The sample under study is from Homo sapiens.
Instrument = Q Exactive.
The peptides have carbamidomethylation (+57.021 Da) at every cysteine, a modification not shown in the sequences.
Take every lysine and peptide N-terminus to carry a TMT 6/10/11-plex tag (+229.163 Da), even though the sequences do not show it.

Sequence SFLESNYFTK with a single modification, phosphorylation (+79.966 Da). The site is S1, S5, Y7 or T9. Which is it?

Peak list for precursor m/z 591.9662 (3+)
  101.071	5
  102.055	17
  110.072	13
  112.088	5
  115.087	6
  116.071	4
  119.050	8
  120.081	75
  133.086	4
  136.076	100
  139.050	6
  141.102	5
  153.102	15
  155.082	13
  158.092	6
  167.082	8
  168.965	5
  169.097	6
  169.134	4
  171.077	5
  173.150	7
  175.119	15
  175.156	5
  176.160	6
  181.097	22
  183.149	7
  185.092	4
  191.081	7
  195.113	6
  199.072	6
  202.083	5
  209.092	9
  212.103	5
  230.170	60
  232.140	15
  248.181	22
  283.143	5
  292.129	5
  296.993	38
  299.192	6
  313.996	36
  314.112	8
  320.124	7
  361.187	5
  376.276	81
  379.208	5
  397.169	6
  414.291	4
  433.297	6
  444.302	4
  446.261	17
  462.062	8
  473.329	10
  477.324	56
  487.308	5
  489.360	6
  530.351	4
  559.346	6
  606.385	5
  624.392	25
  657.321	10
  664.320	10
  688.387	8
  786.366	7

Ion evidence (b1 at 397.169, b3 at 657.321 and b4 at 786.366) fits S1, not S5. The site that agrees with b1 at 397.169, b3 at 657.321 and b4 at 786.366 is S1 and not Y7. Fits S1, not T9: y2 at 477.324, y3 at 624.392 and b3 at 657.321. The modified site is S1, giving S[Phospho]FLESNYFTK.

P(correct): 99%
Assignments: y1 = 376.276 | y2 = 477.324 | y3 = 624.392 | b1 = 397.169 | b3 = 657.321 | b4 = 786.366 | y3-H2O = 606.385 | b2-H3PO4 = 446.261 | b3-H3PO4 = 559.346 | b4-H3PO4 = 688.387 | int(SN) = 202.083 | Imm-E = 102.055 | Imm-F = 120.081 | Imm-Y = 136.076 | whole tag = 230.170